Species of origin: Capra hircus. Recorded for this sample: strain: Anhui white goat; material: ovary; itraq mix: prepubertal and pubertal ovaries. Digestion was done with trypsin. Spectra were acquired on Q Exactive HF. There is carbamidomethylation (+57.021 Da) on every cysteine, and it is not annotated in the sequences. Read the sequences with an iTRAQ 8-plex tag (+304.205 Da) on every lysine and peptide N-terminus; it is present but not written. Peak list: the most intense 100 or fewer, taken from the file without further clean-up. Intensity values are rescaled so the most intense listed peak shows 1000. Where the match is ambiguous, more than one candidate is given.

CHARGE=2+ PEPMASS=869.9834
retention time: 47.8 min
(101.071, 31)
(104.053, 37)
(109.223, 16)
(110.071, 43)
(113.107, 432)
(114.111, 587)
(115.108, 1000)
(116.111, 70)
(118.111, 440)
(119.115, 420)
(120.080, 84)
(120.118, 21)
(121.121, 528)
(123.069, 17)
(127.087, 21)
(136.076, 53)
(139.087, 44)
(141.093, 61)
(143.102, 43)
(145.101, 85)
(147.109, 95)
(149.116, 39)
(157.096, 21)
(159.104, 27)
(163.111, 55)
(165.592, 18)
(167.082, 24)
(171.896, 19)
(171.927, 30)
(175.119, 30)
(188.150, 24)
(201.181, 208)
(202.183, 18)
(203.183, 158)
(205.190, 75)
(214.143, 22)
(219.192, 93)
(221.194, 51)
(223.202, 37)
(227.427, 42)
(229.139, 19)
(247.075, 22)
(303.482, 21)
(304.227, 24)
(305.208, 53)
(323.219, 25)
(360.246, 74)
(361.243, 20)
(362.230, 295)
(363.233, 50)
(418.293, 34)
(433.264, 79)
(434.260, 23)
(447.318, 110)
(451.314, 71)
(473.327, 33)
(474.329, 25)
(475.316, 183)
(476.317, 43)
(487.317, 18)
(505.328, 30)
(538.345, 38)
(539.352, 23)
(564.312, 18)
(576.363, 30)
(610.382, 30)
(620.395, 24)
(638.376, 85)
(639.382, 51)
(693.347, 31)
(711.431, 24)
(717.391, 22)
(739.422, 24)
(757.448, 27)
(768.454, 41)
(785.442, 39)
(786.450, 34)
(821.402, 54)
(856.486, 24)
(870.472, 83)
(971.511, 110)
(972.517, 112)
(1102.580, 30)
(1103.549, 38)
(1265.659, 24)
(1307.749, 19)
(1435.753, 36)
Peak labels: imm. M 104.05, tag reporter 113.11, tag reporter 114.11, tag reporter 115.11, tag reporter 116.11, tag reporter 118.11, tag reporter 119.12, tag reporter 120.12, tag reporter 121.12, imm. Y 136.08, intact tag 305.21, b1 362.23, b1 M+1 363.23, a2 447.32, y1 451.31, b2 475.32, b2 M+1 476.32, y2 538.35, y2 M+1 539.35, a3 610.38, y3-NH3 620.40, b3 638.38, b3 M+1 639.38, a4 757.45, y4 768.45, b4 785.44, b4 M+1 786.45, b5 856.49, b6 971.51, b6 M+1 972.52
Peptide call: GIYFADMVSK
Certainty: 0.99
Mods: only the fixed ones
Chemical formula: C66[13C]14H127N17[15N]2O21S
Precursor error: -3.6 ppm
Backbone bonds with an ion: 8 of 9
Stretches of unproven order: M7-V8